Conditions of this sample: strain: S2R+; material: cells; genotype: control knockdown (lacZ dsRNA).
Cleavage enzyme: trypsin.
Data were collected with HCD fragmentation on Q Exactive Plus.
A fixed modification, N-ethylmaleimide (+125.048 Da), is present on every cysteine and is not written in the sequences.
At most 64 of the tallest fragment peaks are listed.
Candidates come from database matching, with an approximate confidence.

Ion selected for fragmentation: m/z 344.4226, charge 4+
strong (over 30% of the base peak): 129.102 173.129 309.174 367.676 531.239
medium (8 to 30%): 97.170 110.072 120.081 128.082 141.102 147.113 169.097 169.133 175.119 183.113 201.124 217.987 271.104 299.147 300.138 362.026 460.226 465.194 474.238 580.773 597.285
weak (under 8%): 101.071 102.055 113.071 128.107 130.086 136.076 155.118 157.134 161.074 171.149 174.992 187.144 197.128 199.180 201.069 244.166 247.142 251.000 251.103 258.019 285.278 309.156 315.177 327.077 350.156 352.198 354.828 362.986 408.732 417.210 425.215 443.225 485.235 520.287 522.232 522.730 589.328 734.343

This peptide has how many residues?
The peptide is 11 residues long.

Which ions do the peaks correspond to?
- 175.119: y1
- 460.226: y4
- 597.285: y5
- 299.147: y5++
- 734.343: y6
- 367.676: y6++
- 417.210: y7++
- 531.239: y8++
- 580.773: y9++
- 522.730: y8-NH3++
- 197.128: b2-H2O
- 187.144: a2
- 465.194: internal CVH
- 110.072: Imm-H

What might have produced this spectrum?
LTVCVHHGNNR (99%)

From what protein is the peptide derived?
Transcription termination factor 2 (lds, P34739), residues 552 to 562; number of other genes with the same peptide: 1.

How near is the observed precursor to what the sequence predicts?
The error is -0.7 ppm, given a calculated m/z of 344.4228.

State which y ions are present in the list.
y1, y4, y5, y6, y7, y8 and y9.